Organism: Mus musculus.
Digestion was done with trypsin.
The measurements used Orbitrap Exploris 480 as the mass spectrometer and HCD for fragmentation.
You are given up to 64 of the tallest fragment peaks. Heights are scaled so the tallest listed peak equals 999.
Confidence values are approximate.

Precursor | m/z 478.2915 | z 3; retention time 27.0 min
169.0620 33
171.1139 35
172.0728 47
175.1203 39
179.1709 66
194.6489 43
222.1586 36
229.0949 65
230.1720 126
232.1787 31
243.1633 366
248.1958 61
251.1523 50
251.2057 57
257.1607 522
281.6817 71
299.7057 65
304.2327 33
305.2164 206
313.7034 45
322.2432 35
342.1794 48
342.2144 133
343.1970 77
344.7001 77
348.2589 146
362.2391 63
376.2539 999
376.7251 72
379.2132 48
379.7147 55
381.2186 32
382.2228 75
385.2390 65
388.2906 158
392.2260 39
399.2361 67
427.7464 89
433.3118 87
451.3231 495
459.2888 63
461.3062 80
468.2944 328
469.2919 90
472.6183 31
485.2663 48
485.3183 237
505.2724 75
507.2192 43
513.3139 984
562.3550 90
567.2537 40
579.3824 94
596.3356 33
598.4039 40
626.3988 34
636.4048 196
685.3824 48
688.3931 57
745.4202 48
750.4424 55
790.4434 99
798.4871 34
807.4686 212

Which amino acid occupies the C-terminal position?
Lysine, i.e. K.

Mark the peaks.
LG internal 171.1139, GN internal 172.0728, GNG internal 229.0949, HL internal 251.1523, b2 2+ 257.1607, y2-NH3 2+ 281.6817, whole tag 305.2164, b3 2+ 313.7034, LGNG internal 342.1794, b4 2+ 342.2144, a1 348.2589, b1 376.2539, b5 2+ 399.2361, b6 2+ 427.7464, y1-H2O 433.3118, y1 451.3231, parent-NH3 3+ 472.6183, a2 485.3183, b2 513.3139, y2-NH3 562.3550, y2 579.3824, a3 598.4039, b3 626.3988, y3 636.4048, y4 750.4424, y5-NH3 790.4434, y5 807.4686

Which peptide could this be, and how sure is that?
[TMTpro]-AHLGNGQK[TMTpro]
Posterior probability: 99%

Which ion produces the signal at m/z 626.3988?
At m/z 626.3988: b3, corresponding to the first 3 residues (AHL), charge 1+.

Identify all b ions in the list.
b1, b2, b3, b4, b5 and b6.

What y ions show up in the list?
y1, y2, y3, y4 and y5.

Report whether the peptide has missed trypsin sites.
No, none.